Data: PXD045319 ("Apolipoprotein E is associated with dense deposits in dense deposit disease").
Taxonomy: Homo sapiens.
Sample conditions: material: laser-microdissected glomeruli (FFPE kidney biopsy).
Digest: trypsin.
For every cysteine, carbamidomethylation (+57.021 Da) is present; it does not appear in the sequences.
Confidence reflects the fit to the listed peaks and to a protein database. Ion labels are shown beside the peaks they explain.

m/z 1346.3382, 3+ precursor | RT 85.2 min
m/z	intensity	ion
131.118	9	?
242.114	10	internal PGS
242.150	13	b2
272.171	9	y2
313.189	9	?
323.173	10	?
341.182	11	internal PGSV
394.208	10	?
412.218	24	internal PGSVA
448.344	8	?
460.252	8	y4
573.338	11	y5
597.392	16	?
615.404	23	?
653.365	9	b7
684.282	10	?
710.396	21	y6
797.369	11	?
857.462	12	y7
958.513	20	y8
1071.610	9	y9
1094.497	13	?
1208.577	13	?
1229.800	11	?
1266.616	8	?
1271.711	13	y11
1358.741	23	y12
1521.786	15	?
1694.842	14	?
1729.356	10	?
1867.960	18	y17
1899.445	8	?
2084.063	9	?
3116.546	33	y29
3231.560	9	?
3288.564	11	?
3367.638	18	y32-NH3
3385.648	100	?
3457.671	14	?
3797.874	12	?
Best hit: LQPGSVAPGNGEEVISFATVTDSTSAYSSLLTFHLSTPR [probable, 90%]
Modified residues: none
Elemental formula: C178H278N46O61
Calculated mass: 4036.0066 Da
Mass error: -3.4 ppm
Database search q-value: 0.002
Protein match: Inhibin beta E chain (INHBE, P58166)
Species: Homo sapiens
Neutral mass: 4035.993 Da
Order not fixed by the main ion series: L1-Q2, P3-A7, P8-N10, G11-D22, S23-Y27, S29-L30, S36-T37, P38-R39